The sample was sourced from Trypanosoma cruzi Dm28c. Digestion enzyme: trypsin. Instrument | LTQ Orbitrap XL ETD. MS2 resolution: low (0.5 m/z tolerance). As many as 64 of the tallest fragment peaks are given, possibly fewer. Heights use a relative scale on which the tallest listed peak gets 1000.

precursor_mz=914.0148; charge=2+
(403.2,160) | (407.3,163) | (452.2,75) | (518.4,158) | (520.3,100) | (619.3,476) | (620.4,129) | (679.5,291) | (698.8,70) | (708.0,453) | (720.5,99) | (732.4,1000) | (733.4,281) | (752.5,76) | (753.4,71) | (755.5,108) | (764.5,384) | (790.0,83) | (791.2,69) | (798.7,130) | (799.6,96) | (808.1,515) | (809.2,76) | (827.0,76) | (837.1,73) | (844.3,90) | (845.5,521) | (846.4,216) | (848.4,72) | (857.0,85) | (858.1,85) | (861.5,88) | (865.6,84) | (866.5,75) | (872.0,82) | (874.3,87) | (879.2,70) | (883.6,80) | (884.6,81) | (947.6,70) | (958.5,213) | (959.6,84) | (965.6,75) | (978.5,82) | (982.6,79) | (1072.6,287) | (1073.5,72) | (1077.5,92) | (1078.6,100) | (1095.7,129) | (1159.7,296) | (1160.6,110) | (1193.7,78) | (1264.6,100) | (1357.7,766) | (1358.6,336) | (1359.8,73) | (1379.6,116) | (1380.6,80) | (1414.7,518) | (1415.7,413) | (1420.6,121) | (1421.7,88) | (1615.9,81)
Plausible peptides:
* LVSLGPTSNLILTDVER (confidence 0.99)
Mods: none
Mass error: +0.1 ppm
Bonds covered: 12 of 16
Observed mass: 1826.015 Da
Matched peaks: {"403.2": "y3", "518.4": "y4", "619.3": "y5", "732.4": "y6", "845.5": "y7", "958.5": "y8", "1072.6": "y9", "1159.7": "y10", "1357.7": "y12", "679.5": "y12++", "1414.7": "y13", "708.0": "y13++", "764.5": "y14++", "808.1": "y15++", "755.5": "b8", "982.6": "b10", "1095.7": "b11", "698.8": "y13-H2O++", "848.4": "y16-H2O++", "452.2": "b5-H2O", "965.6": "b10-NH3", "1077.5": "b11-H2O", "1078.6": "b11-NH3", "620.4": "y5 13C", "733.4": "y6 13C", "846.4": "y7 13C", "959.6": "y8 13C", "1073.5": "y9 13C", "1160.6": "y10 13C", "1358.6": "y12 13C", "1415.7": "y13 13C"}